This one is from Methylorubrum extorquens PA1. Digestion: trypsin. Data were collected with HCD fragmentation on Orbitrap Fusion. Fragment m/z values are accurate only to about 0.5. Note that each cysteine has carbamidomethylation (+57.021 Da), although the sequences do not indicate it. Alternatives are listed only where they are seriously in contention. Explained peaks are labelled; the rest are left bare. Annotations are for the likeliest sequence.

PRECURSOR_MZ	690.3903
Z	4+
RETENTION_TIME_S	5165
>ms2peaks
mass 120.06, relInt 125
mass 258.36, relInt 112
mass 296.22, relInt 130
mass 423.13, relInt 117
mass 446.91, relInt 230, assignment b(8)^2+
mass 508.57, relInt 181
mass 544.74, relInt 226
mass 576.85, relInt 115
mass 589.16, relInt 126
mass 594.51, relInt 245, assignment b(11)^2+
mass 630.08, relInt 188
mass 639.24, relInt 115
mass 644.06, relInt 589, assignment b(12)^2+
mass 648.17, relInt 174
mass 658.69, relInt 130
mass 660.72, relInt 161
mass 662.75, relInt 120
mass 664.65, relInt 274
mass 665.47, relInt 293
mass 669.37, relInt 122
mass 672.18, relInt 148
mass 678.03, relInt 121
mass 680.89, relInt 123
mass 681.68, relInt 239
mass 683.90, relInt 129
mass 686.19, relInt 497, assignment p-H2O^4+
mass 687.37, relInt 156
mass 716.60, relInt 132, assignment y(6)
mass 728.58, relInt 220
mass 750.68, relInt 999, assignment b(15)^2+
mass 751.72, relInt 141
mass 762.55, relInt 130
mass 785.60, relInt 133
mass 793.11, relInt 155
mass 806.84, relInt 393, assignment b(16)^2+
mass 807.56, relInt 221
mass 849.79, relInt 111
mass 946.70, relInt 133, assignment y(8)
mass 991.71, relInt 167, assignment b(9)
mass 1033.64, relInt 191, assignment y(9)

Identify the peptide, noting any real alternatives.
LREAGLDHVPVVVGGIISTEDELVLK
Assignment confidence: 0.99
Other candidates: none

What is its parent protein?
Methylmalonyl-CoA mutase, large subunit (Mchl_0334, B7KYZ8), residues 605 to 630.